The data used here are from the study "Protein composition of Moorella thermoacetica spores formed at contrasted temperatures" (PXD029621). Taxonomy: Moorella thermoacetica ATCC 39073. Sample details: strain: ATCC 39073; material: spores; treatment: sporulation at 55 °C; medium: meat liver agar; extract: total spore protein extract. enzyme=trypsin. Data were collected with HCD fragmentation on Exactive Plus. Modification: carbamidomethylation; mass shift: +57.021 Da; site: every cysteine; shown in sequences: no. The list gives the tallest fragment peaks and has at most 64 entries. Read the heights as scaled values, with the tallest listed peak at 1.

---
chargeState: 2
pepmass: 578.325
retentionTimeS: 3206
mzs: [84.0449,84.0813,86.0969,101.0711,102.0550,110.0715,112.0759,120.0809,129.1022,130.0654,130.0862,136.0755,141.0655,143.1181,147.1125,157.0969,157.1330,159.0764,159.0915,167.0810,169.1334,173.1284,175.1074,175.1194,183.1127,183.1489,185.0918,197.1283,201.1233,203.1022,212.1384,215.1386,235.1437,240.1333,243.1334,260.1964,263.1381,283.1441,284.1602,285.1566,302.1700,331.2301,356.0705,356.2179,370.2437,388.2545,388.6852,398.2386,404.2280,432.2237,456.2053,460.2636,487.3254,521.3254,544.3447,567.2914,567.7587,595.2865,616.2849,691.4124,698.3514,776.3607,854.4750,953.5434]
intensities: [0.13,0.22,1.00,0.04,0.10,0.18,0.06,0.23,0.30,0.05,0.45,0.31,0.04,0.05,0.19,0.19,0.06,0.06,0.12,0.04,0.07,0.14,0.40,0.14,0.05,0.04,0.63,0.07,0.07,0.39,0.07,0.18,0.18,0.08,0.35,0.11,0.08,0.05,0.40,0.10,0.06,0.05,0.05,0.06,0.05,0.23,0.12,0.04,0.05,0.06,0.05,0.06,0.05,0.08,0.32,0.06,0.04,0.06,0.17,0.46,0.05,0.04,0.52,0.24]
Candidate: TTVYFGVGAIK
Certainty: 99%
Modifications: none
Monoisotopic mass: 1154.6336 Da
Explained intensity: 71%
Cleavages seen: 9 of 10
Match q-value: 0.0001
Precursor neutral mass: 1154.635 Da
Explained peaks: {"147.1125": "y1", "260.1964": "y2", "331.2301": "y3", "388.2545": "y4", "487.3254": "y5", "544.3447": "y6", "691.4124": "y7", "854.4750": "y8", "953.5434": "y9", "203.1022": "b2", "302.1700": "b3", "129.1022": "y1-H2O", "130.0862": "y1-NH3", "370.2437": "y4-H2O", "185.0918": "b2-H2O", "284.1602": "b3-H2O", "175.1074": "a2", "157.0969": "internal GV", "173.1284": "internal TV-CO", "183.1127": "internal TV-H2O", "201.1233": "internal TV", "235.1437": "internal VY-CO", "263.1381": "internal VY", "285.1566": "internal GVGA", "84.0813": "imm K-NH3", "86.0969": "imm L/I", "120.0809": "imm F", "136.0755": "imm Y"}